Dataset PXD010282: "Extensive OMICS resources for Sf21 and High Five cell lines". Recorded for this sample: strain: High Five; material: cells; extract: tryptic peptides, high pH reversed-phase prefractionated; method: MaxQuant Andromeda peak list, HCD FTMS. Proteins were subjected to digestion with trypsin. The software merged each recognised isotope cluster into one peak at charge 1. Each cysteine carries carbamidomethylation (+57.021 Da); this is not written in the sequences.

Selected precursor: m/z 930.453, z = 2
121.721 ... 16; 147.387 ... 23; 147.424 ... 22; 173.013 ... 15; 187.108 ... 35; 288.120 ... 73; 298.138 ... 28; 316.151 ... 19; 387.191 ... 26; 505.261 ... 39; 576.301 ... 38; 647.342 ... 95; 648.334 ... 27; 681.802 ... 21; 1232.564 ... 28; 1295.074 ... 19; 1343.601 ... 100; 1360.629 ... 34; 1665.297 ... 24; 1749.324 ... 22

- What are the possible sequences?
  VSEAIQNDDQIAATEQK (confidence 99%)

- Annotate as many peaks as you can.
  b2+ (187.11), int. SEA (288.12), b3-H2O+ (298.14), b3+ (316.15), b4+ (387.19), y4+ (505.26), y5+ (576.30), y6+ (647.34), y11+ (1232.56), y12-NH3+ (1343.60), y12+ (1360.63)

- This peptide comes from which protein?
  Oxysterol-binding protein (LOC113508929, A0A7E5X5M7, Trichoplusia ni), residues 662 to 678.